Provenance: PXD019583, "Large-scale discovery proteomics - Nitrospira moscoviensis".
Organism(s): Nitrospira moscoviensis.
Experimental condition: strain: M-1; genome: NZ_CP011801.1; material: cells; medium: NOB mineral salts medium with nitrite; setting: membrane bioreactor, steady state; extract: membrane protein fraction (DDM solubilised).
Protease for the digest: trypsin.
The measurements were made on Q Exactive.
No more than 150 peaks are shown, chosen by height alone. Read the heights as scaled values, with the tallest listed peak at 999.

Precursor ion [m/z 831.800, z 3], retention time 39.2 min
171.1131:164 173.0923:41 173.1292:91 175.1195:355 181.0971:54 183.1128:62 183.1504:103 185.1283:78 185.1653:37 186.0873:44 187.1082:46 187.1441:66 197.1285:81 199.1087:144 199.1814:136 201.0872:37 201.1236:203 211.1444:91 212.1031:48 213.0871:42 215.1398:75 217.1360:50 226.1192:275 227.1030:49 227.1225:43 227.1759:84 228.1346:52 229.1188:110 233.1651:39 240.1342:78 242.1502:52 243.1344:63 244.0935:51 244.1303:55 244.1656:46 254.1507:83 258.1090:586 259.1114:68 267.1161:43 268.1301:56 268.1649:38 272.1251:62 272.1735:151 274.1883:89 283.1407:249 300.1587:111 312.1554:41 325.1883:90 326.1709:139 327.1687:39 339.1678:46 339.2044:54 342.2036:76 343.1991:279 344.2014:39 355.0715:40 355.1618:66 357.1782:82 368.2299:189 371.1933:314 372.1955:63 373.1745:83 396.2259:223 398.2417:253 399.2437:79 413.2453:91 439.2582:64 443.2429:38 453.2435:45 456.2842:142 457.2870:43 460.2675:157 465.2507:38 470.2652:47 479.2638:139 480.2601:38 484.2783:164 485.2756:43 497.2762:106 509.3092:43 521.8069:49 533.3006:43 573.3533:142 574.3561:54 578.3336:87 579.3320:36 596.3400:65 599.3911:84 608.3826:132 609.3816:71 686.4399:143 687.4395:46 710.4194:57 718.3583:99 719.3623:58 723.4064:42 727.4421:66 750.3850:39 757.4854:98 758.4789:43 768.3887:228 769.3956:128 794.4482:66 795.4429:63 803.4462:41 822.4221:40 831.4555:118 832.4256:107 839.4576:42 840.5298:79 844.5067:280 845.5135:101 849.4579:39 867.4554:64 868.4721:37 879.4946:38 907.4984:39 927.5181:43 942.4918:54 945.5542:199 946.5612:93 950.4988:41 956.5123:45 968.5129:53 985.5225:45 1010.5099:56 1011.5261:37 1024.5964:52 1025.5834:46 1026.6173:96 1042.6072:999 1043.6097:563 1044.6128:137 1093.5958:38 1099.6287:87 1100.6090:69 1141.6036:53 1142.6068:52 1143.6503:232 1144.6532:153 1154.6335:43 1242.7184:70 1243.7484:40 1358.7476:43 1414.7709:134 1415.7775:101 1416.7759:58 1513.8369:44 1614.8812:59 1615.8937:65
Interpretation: AADLLPQGITVGDVTPTSALLWVR
How sure: 0.99
Modified residues: none
Theoretical neutral mass: 2492.3639 Da
Share of listed intensity explained: 50%
Bond coverage: 16 of 23
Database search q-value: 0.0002
Protein match: Phosphodiesterase/alkaline phosphatase D (NITMOv2_0926, A0A0K2G8U6)
Position in protein: 40-63
Order not fixed by the main ion series: A1-D3, P6-I9, G12-D13, S18-A19
Interpreted peaks: 175.12 is y1, 274.19 is y2, 460.27 is y3, 573.35 is y4, 686.44 is y5, 844.51 is y7, 945.55 is y8, 1042.61 is y9, 521.81 is y9²⁺, 1143.65 is y10, 1242.72 is y11, 1414.77 is y13, 1513.84 is y14, 1614.88 is y15, 258.11 is b3, 371.19 is b4, 484.28 is b5, 879.49 is b9, 443.24 is y3-NH3, 1024.60 is y9-H2O, 1025.58 is y9-NH3, 343.20 is a4, 456.28 is a5, 272.13 is internal VGD, 283.14 is internal PQG, 300.16 is internal ADL, 339.20 is internal LPQ, 342.20 is internal DLL, 357.18 is internal PTSA, 373.17 is internal TVGD, 396.23 is internal LPQG, 439.26 is internal DLLP, 470.27 is internal PTSAL, 497.28 is internal PQGIT, 596.34 is internal PQGITV, 259.11 is b3 isotope, 344.20 is a4 isotope, 372.20 is b4 isotope, 457.29 is a5 isotope, 574.36 is y4 isotope, 687.44 is y5 isotope, 845.51 is y7 isotope, 946.56 is y8 isotope, 1043.61 is y9 isotope, 1044.61 is y9 2nd isotope, 1144.65 is y10 isotope, 1415.78 is y13 isotope, 1416.78 is y13 2nd isotope, 1615.89 is y15 isotope